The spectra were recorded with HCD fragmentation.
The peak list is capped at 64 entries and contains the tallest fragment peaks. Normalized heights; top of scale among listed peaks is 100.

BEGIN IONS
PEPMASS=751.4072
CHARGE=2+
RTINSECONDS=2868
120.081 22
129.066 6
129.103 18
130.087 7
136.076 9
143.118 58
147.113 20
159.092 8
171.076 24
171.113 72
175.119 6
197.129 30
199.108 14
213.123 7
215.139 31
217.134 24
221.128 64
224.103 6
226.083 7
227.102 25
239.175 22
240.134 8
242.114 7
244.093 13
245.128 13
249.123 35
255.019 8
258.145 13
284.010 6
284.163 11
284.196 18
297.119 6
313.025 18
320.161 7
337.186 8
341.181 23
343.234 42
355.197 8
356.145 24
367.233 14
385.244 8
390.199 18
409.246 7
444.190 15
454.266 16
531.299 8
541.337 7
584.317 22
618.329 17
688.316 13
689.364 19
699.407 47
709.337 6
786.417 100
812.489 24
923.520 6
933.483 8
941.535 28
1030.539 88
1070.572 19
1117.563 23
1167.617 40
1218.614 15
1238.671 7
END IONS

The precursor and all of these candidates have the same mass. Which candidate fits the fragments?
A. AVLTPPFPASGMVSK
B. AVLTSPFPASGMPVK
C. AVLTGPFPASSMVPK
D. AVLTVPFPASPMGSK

Answer: B

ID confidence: 99%
Fragment matches: Imm-F (120.081), y1-H2O (129.103), y1-NH3 (130.087), a2 (143.118), y1 (147.113), b2 (171.113), internal PV (197.129), internal LT (215.139), internal PF-CO (217.134), internal PF (245.128), b3 (284.196), y3 (343.234), b4-H2O (367.233), b4 (385.244), internal PASGM (444.190), b5-H2O (454.266), y5 (531.299), y6 (618.329), y7 (689.364), y8 (786.417), y9 (933.483), y10 (1030.539), y11 (1117.563), y12 (1218.614)